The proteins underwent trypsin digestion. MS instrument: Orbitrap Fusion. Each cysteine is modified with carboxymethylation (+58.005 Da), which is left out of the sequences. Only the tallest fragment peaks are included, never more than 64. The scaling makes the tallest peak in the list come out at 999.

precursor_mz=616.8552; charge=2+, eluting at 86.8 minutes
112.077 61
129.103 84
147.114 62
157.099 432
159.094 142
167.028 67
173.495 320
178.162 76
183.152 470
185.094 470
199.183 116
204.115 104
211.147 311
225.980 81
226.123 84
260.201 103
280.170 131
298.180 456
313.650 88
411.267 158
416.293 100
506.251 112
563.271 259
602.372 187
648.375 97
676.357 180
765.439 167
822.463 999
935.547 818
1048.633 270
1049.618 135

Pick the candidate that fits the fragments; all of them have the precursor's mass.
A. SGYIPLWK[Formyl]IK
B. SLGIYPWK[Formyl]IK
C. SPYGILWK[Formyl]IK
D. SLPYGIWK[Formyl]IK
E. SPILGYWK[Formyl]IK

SPILGYWK[Formyl]IK, option E.

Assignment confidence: 90%
Peak identities:
147.114	y1+ +K
260.201	y2+ +I
416.293	y3+ +K[Formyl]
602.372	y4+ +W
765.439	y5+ +Y
822.463	y6+ +G
935.547	y7+ +L
1048.633	y8+ +I
185.094	b2+ +SP
298.180	b3+ +I
411.267	b4+ +L
129.103	y1-H2O+
280.170	b3-H2O+
157.099	a2+
183.152	int PI-CO
211.147	int PI
563.271	int GYWK[Formyl]
159.094	Imm-W